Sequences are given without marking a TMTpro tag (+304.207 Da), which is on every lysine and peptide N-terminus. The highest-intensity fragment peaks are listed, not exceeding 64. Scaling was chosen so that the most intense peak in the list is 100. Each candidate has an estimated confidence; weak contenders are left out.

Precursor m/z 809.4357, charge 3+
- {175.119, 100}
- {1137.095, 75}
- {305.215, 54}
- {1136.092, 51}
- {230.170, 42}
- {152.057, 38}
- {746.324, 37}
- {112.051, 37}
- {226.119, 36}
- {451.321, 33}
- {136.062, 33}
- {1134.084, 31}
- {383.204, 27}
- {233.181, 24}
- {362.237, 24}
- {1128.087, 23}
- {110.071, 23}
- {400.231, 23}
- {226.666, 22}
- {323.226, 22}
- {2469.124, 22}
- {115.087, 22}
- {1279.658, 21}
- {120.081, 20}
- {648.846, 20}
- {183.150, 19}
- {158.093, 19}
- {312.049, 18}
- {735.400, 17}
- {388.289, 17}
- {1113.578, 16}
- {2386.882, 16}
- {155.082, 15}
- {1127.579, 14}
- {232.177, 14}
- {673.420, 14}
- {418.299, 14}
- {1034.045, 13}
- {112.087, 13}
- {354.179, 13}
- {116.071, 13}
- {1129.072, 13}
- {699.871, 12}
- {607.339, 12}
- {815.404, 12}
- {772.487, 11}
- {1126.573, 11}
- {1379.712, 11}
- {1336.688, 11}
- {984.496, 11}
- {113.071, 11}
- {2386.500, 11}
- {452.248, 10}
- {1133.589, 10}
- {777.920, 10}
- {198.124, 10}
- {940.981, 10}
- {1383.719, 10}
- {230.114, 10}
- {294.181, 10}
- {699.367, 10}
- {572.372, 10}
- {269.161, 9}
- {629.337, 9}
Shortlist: {"GPLTVEETPRVQGETQPQR": "99%"}
Modified residues: only the fixed ones
Chemical formula: C97[13C]7H173N29[15N]2O35
Share of listed intensity explained: 25%
Bonds covered: 8 of 18
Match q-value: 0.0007
From protein: Mediator of DNA damage checkpoint protein 1 (MDC1, Q14676)
Species: Homo sapiens
Order not fixed by the main ion series: P2-L3, E6-Q12, G13-E14, T15-Q16, P17-Q18
Peak assignments: 175.119 [y1] | 305.215 [cleaved tag] | 383.204 [y3-NH3] | 362.237 [b1] | 400.231 [y3] | 158.093 [y1-NH3] | 673.420 [b4] | 112.087 [imm R-NH3] | 354.179 [int(QPQ)] | 815.404 [y7] | 772.487 [b5] | 1379.712 [y12-NH3] | 572.372 [b3] | 629.337 [y5]

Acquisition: Species sampled: Homo sapiens. LNCaP nuclear lysates treated with RNA ligands; SPROX, TPP or triple helix pulldown; iFASP digestion, TMT 16-plex labelling, offline C18 cleanup; LC-MS/MS on Orbitrap Exploris 480. Recorded for this sample: strain: LNCaP; material: nuclear lysate. The proteins were cleaved with trypsin. Fragment spectra were generated by HCD and measured on Orbitrap Exploris 480.